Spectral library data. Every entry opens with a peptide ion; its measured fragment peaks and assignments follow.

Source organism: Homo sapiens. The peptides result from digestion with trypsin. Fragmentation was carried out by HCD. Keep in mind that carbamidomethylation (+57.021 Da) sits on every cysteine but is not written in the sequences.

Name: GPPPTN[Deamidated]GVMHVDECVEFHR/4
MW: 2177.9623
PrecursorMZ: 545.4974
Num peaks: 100
110.071 38 imm(H)
120.081 16 imm(F)
127.086 100 a2
129.102 11
130.050 5
130.086 5
133.086 13
136.076 39
143.118 13
147.113 14
155.081 50 b2
169.134 4
171.113 12 internal PT-CO
175.119 40 y1
177.473 4
187.144 12
197.128 7
199.108 4 internal PT
199.181 7
201.124 5
203.121 9
211.242 4
226.119 11
227.176 5
231.516 4
235.144 9
244.129 5
246.181 5
252.135 5 b3
266.125 5
269.107 6 internal MH
281.149 5
285.226 5
288.203 4
290.146 8
312.178 11 y2
336.801 4
347.637 4
368.174 7 internal VMH
389.145 36 internal ECV
404.132 4
404.194 5
411.186 11 internal PPTN[Deamidated]
418.191 19
428.147 7
436.585 4
446.167 33
459.245 19 y3
463.674 6
470.224 5 internal PTN[Deamidated]GV
474.688 4
495.766 7
499.229 5
500.215 11
509.742 5
512.227 5
525.238 8
527.248 8
533.722 4
539.282 6
556.247 11
563.623 5
567.273 7 internal PPTN[Deamidated]GV
580.317 8
588.285 27 y4
589.760 9
610.280 4
643.283 12 y16+++
658.793 5
664.299 19 y10++
669.772 5
675.636 20 y17+++
687.351 10 y5
698.316 19
714.313 7
755.347 12
807.390 8
807.854 11 y13++
819.391 10
827.361 5
835.370 14 b9-NH3
847.388 18 y6
859.465 8
865.367 10 y14++
877.719 5
894.891 4
906.881 5 y15-H2O++
915.893 19 y15++
964.420 8 y16++
972.159 7
974.568 5
976.424 12 y7
978.359 4
1091.455 54 y8
1190.524 33 y9
1327.562 9 y10
1678.259 5
1804.474 6
1931.278 6
1935.252 5
Reliability: firm, 99%

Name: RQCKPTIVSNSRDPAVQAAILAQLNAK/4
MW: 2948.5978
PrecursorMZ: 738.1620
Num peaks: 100
120.081 7
129.103 9 y1-H2O
130.087 5 y1-NH3
134.994 28
136.076 5
145.062 10
147.113 12 y1
157.134 8 internal AI-CO
160.043 5
166.966 15
176.020 4
177.034 21
178.054 13
185.130 8 internal AI
192.016 8
199.109 5 internal PT
199.181 5 internal IL-CO
200.104 10 internal QA
205.977 10
210.026 39
212.022 5
218.151 6 y2
227.177 5 internal IL
228.135 5 internal VQ
237.008 7
244.167 5
264.012 18
271.142 5 internal QAA
274.105 4
300.083 11
313.189 5 internal LAQ
315.168 4 y3-NH3
317.111 12
318.023 41
326.053 6
332.195 18 y3
379.233 4 y7++
386.202 4 b6++
393.055 38
428.747 12
433.739 7 b7-H2O++
435.774 4 y8++
442.745 8 b7++
445.279 16 y4
478.284 7
483.275 8 b8-H2O++
492.016 5
492.278 9 b8++
514.933 6 b13+++
556.311 7 y5-NH3
561.837 5
561.966 7
570.966 26 b15+++
573.349 15
574.338 6
594.657 5
594.993 6
603.989 23 b16+++
609.663 14
609.990 9
637.344 13
640.671 4
641.006 7
644.376 82 y6
646.674 100 b17+++
664.681 8
670.354 82 b5
686.853 4
688.361 5
688.688 9
694.033 35 b19+++
703.401 6
731.729 5 b20+++
733.904 5 p-NH3++++
757.461 81 y7
771.898 15 b13++
842.450 5
847.431 5 b15-NH3++
855.943 35 b15++
870.546 43 y8
891.484 14
897.474 4
905.479 64 b16++
914.541 5
915.513 6
941.583 29 y9
953.541 4
955.483 5
969.509 22 b17++
984.041 17 y19++
991.024 5
1005.027 12 b18++
1012.620 26 y10
1026.550 10
1033.581 12 y20++
1040.545 53 b19++
1083.090 4
1097.088 11 b20++
1123.659 5 y11-NH3
1140.681 5 y11
Reliability: firm, 99%

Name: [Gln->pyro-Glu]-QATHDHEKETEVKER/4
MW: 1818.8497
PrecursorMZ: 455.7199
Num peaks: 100
127.050 13
127.087 6
129.102 74
145.061 7
155.082 21 a2
173.056 9
175.119 35 y1
183.076 6 b2
195.113 4
203.103 5 internal ET-CO
208.119 10 y3-NH3++
213.087 4 internal ET-H2O
216.632 10 y3++
227.103 4
231.097 7 internal ET
239.115 4 internal TH
240.134 13
242.150 4
249.637 7
253.093 10 internal HD
266.167 44 y4++
299.171 5
304.162 69 y2
314.136 5
323.141 31
328.133 4 b6-H2O++
337.138 8 b6++
362.709 7
363.699 14
375.177 4
377.200 7
378.172 7
379.665 4
380.438 5
381.212 11 y6++
384.941 11 y12++++
385.191 8 y12++++ isotope
388.670 4
393.188 11 a4
401.659 7 b7++
405.701 5
410.455 6
415.183 5
415.229 10 y3-NH3
421.185 18 b4
428.890 15 y10+++
432.257 100 y3
436.227 5
436.727 7 y7-H2O++
442.240 6
445.733 5 y7++
446.713 5
446.965 4
451.218 19 p-H2O++++
451.467 13 p-NH3++++
452.561 5
461.229 5
461.559 5
465.708 9 b8++
467.233 12 y11+++
470.224 4
494.912 4
495.250 10
506.915 4
507.218 6
507.256 5
509.780 17 y8++
512.919 17 y12+++
516.235 4
521.223 18 b9-H2O++
530.229 12 b9++
531.325 37 y4
536.210 26 b5
540.597 4
546.600 10 y13+++
552.599 11
554.778 14
557.266 7
565.296 4 y9-H2O++
571.746 14 b10-H2O++
580.752 14 b10++
585.744 7
627.262 9
629.815 4
631.276 8
636.266 12 b11-H2O++
636.770 12 b11-H2O++ isotope
642.832 6 y10++
645.274 33 b11++
647.334 5
655.258 5 b6-H2O
660.368 12 y5
661.327 8
673.268 19 b6
726.388 9
761.417 17 y6
802.312 15 b7
819.337 5
890.458 12 y7
930.401 5 b8
Reliability: firm, 99%

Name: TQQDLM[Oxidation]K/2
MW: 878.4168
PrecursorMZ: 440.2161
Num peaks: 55
119.074 5
119.082 100
120.276 3
129.066 4
129.103 34 y1-H2O
130.086 9 y1-NH3
147.113 27 y1
152.322 3
178.050 4
180.103 4
186.088 5
195.077 59
201.124 5
212.104 20 b2-H2O
212.140 4
213.087 5 b2-NH3
230.114 69 b2
230.150 25 y2-CH4SO
240.099 6
244.094 7 internal QD
261.128 6 internal LM[Oxidation]
294.149 50 y2
331.659 5
339.168 5
340.153 5
343.237 17 y3-CH4SO
348.687 6
352.164 5
355.127 7
357.176 7 internal QDL
360.666 6
369.180 7
380.689 32 y6-H2O++
381.184 16 y6-NH3++
392.661 6
394.138 6
401.177 28
407.232 38 y3
413.693 20
423.190 6
428.561 5
458.262 27 y4-CH4SO
504.210 6 internal QDLM[Oxidation]
522.263 30 y4
568.310 35
569.295 60
586.325 55
595.289 6
632.308 28 y5-H2O
633.292 58 y5-NH3
650.320 78 y5
687.178 6
697.350 26
760.365 6 y6-H2O
761.348 27 y6-NH3
Reliability: firm, 99%